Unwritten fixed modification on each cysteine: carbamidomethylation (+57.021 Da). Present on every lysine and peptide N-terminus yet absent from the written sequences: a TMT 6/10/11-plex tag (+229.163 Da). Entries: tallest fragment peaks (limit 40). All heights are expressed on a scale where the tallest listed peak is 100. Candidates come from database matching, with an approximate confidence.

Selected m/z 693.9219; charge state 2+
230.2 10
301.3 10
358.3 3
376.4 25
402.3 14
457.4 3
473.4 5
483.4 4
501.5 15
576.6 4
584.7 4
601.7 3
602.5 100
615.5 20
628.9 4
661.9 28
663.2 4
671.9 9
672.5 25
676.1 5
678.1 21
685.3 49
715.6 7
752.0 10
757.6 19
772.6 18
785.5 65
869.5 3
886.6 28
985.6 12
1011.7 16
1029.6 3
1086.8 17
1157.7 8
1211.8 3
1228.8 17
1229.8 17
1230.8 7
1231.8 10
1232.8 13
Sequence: ATVNGLPEK (confidence 99%)
Theoretical neutral mass: 1385.8284 Da; Error: +0.6 ppm; Share of listed intensity explained: 71%; Bonds covered: 7 of 8; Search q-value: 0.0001; Order not shown by the fragments: P7-E8
Peak identities:
301.3 → b1
376.4 → y1
402.3 → b2
473.4 → a3
483.4 → b3-H2O
501.5 → b3
602.5 → y3
615.5 → b4
672.5 → b5
685.3 → precursor-H2O++
715.6 → y4
757.6 → a6
772.6 → y5
785.5 → b6
869.5 → y6-NH3
886.6 → y6
985.6 → y7
1011.7 → b8
1086.8 → y8

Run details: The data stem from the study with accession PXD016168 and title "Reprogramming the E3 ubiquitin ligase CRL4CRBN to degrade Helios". The sample was sourced from Homo sapiens. Experimental condition: run type: fraction series; strain: Jurkat; material: cells; health: T-cell acute lymphoblastic leukemia cell line; time: 4 hours; tmt channels: vehicle (DMSO) x3, ALV1 1 µM, ALV2 1 µM; fraction: 12. The digest was prepared with trypsin. The measurements used Orbitrap Fusion Lumos as the mass spectrometer and CID for fragmentation. Fragment masses are of low resolution, good to about 0.5 m/z.